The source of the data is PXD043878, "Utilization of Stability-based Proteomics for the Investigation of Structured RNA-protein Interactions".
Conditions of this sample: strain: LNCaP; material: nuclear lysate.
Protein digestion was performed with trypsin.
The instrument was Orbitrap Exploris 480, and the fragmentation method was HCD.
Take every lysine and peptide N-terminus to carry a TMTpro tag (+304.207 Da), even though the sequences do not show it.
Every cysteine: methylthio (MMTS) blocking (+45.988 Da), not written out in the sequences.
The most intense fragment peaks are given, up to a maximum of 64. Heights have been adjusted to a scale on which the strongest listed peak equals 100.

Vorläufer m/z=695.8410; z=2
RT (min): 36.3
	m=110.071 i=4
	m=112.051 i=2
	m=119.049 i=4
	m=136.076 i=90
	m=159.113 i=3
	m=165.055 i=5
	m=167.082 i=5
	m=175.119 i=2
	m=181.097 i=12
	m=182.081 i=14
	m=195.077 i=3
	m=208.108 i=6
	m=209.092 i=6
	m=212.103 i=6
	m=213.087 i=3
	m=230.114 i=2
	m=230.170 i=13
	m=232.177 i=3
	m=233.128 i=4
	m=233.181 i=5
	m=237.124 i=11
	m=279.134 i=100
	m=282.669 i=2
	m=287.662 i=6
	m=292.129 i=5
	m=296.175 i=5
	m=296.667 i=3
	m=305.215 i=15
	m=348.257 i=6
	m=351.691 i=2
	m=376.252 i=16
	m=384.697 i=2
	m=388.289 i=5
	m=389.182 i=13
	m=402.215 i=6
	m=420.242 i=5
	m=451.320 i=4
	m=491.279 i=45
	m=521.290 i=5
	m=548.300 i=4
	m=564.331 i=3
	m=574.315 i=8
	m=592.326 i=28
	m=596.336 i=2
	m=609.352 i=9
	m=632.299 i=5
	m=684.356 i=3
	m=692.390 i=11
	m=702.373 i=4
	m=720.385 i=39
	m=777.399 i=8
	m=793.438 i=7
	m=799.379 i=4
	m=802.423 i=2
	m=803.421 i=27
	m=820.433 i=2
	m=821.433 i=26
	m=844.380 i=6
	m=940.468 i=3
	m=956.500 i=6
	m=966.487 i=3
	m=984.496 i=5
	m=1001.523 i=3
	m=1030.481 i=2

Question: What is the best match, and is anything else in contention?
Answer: ADTQTYQPY
Confidence: high

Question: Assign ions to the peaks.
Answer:
| m/z | ion |
|---|---|
| 279.134 | y2 |
| 136.076 | immonium Y |
| 491.279 | b2 |
| 720.385 | b4 |
| 592.326 | b3 |
| 803.421 | b5-18 |
| 821.433 | b5 |
| 376.252 | b1 |
| 305.215 | cleaved tag |
| 182.081 | y1 |
| 389.182 | y3-18 |
| 692.390 | a4 |
| 574.315 | b3-18 |
| 793.438 | a5 |
| 212.103 | int. TQ-18 |
| 956.500 | a6 |
| 348.257 | a1 |
| 292.129 | int. YQ |
| 984.496 | b6 |
| 702.373 | b4-18 |
| 564.331 | a3 |
| 966.487 | b6-18 |
| 230.114 | int. TQ |

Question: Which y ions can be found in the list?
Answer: y1 and y2.